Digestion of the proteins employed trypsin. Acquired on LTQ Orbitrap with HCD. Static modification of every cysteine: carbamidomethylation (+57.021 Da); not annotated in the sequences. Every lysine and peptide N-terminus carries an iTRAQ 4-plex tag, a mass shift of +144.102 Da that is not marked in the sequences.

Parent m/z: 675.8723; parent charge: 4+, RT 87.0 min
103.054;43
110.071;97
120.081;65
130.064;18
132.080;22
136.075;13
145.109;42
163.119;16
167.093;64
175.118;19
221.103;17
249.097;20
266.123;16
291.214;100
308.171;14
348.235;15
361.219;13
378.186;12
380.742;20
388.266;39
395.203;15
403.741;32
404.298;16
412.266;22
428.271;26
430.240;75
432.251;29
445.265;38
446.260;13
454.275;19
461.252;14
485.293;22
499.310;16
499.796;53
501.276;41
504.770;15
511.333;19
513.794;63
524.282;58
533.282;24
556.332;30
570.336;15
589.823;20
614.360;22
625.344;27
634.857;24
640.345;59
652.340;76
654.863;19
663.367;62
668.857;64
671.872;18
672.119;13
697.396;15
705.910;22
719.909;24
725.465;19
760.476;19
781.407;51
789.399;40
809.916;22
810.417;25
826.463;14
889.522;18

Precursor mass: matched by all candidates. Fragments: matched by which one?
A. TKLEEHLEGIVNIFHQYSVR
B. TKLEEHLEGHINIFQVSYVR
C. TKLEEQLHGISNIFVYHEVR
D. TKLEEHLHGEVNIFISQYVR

Choose A, TKLEEHLEGIVNIFHQYSVR. Matching b and y ions: 17 for A, 11 for B, 6 for C and 9 for D.

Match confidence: 0.99
Peaks accounted for: y1 (175.118) | y3 (361.219) | y4 (524.282) | y5 (652.340) | y6 (789.399) | y6 2+ (395.203) | y13 2+ (781.407) | b4 (760.476) | b4 2+ (380.742) | b5 (889.522) | b5 2+ (445.265) | b6 2+ (513.794) | b7 2+ (570.336) | b8 2+ (634.857) | b9 2+ (663.367) | b10 2+ (719.909) | b12 2+ (826.463) | imm(H) (110.071) | imm(F) (120.081) | imm(Y) (136.075) | whole tag (145.109)